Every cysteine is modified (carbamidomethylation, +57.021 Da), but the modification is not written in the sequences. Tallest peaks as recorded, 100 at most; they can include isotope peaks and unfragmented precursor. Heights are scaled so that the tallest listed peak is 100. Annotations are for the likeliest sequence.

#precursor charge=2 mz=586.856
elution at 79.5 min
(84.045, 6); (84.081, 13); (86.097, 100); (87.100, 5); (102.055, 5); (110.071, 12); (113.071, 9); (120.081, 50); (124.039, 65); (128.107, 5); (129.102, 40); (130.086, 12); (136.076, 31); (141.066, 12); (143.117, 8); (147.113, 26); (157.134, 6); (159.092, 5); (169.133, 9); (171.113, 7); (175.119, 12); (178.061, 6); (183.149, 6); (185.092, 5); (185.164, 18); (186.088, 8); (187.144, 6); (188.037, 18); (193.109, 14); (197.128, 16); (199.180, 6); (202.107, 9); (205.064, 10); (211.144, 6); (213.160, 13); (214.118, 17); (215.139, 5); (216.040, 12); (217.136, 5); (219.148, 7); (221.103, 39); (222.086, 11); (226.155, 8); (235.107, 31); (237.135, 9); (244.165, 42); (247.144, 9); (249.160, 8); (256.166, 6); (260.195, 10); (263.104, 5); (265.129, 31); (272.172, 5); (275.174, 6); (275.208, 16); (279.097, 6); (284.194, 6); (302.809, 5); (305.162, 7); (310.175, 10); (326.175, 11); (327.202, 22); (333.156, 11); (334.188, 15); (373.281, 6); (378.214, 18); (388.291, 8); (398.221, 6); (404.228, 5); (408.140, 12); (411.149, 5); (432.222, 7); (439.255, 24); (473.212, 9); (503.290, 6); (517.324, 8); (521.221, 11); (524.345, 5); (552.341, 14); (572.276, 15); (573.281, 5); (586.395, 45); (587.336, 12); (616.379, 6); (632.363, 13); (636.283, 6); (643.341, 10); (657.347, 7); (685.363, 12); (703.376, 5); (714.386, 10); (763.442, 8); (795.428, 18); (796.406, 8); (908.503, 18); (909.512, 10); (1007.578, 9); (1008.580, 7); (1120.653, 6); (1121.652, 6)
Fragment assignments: 147.11 (y1) | 244.17 (y2) | 265.13 (b2) | 378.21 (b3) | 703.38 (b6) | 129.10 (y1-H2O) | 130.09 (y1-NH3) | 226.16 (y2-H2O) | 685.36 (b6-H2O) | 237.14 (a2) | 439.26 (LPID internal) | 552.34 (PIDLL internal) | 84.08 (Imm-K-NH3) | 86.10 (Imm-L/I) | 110.07 (Imm-H) | 87.10 (Imm-L/I isotope)
ID: [Delta:H(2)C(2)]-THLPIDLLPK
Est. probability: 50%

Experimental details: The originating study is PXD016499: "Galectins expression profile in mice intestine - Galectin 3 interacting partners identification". Sample source (organism): Mus musculus. Sample conditions: strain: C57BL/6; material: jejunum enterocytes. Enzyme: trypsin. MS/MS fragmentation: HCD.